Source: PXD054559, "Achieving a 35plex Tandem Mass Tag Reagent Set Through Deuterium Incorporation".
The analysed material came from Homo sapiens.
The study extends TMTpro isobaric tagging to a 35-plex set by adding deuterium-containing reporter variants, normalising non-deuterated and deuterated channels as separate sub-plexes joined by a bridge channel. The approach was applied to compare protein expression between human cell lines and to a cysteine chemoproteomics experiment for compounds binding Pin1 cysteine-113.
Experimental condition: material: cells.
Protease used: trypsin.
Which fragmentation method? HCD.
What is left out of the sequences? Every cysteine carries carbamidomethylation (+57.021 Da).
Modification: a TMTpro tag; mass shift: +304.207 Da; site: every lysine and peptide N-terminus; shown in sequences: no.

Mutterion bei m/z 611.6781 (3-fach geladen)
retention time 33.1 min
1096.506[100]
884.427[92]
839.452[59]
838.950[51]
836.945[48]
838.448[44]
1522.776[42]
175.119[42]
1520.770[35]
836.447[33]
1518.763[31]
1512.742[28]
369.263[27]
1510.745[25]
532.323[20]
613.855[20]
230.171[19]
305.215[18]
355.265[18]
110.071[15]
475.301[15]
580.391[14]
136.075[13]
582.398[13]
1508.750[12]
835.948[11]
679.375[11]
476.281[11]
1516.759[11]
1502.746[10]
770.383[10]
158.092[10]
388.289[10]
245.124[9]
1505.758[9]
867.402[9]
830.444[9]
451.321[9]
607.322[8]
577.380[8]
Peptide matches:
#1 KPDNYMTLSR: confident
PTMs: only the fixed ones | Monoisotopic mass: 1832.0111 Da | Precursor mass error: +0.7 ppm | Backbone bonds with an ion: 6 of 9 | Source protein: Tetratricopeptide repeat protein 21B (TTC21B, Q7Z4L5) | Residues: 982-991 | Species: Homo sapiens | Order not shown by the fragments: P2-D3, T7-S9
Peak identities:
175.119 → y1
476.281 → y4
607.322 → y5
770.383 → y6
884.427 → y7
1096.506 → y9
369.263 → b1²⁺
475.301 → b3²⁺
532.323 → b4²⁺
613.855 → b5²⁺
679.375 → b6²⁺
158.092 → y1-NH3
245.124 → y2-NH3
867.402 → y7-NH3
136.075 → imm(Y)
305.215 → cleaved tag